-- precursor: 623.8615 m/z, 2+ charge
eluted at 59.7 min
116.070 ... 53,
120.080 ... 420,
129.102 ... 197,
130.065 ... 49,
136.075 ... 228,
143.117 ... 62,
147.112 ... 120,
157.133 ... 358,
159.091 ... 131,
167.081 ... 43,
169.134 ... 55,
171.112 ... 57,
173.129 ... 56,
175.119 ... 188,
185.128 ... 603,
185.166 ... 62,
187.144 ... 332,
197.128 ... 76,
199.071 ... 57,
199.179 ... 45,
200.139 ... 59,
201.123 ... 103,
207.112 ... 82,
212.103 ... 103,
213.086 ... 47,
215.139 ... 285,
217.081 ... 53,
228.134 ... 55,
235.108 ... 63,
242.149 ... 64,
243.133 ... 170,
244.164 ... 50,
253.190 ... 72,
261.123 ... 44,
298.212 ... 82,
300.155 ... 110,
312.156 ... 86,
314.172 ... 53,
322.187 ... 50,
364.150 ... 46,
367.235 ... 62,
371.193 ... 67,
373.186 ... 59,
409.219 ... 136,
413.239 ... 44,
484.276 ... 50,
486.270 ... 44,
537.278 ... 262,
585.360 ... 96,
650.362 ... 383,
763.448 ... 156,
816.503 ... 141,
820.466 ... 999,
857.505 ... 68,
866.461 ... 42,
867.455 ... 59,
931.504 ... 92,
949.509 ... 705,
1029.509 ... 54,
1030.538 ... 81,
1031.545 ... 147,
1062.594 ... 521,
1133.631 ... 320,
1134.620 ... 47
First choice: IALEGLIQSFR - 0.99
Mods: none
Chemical formula: C57H95N15O16
Calculated mass: 1245.7081 Da
Mass error: +0.3 ppm
Matched intensity: 67%
Backbone bonds with an ion: 10 of 10
Peak annotations:
116.070 ... 53 ?,
120.080 ... 420 imm(F),
129.102 ... 197 ?,
130.065 ... 49 ?,
136.075 ... 228 ?,
143.117 ... 62 int(GL-CO),
147.112 ... 120 ?,
157.133 ... 358 a2,
159.091 ... 131 ?,
167.081 ... 43 ?,
169.134 ... 55 ?,
171.112 ... 57 int(GL),
173.129 ... 56 ?,
175.119 ... 188 y1,
185.128 ... 603 b2,
185.166 ... 62 ?,
187.144 ... 332 ?,
197.128 ... 76 ?,
199.071 ... 57 ?,
199.179 ... 45 ?,
200.139 ... 59 ?,
201.123 ... 103 ?,
207.112 ... 82 int(SF-CO),
212.103 ... 103 ?,
213.086 ... 47 ?,
215.139 ... 285 int(LE-CO),
217.081 ... 53 ?,
228.134 ... 55 ?,
235.108 ... 63 int(SF),
242.149 ... 64 int(IQ),
243.133 ... 170 int(LE),
244.164 ... 50 ?,
253.190 ... 72 ?,
261.123 ... 44 ?,
298.212 ... 82 b3,
300.155 ... 110 int(LEG),
312.156 ... 86 ?,
314.172 ... 53 int(ALE),
322.187 ... 50 y2,
364.150 ... 46 ?,
367.235 ... 62 ?,
371.193 ... 67 int(ALEG),
373.186 ... 59 ?,
409.219 ... 136 y3,
413.239 ... 44 int(LEGL),
484.276 ... 50 b5,
486.270 ... 44 ?,
537.278 ... 262 y4,
585.360 ... 96 ?,
650.362 ... 383 y5,
763.448 ... 156 y6,
816.503 ... 141 ?,
820.466 ... 999 y7,
857.505 ... 68 ?,
866.461 ... 42 ?,
867.455 ... 59 ?,
931.504 ... 92 y8-H2O,
949.509 ... 705 y8,
1029.509 ... 54 ?,
1030.538 ... 81 ?,
1031.545 ... 147 ?,
1062.594 ... 521 y9,
1133.631 ... 320 y10,
1134.620 ... 47 ?

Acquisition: Protein cleavage by trypsin. These spectra were measured on Orbitrap Fusion Lumos.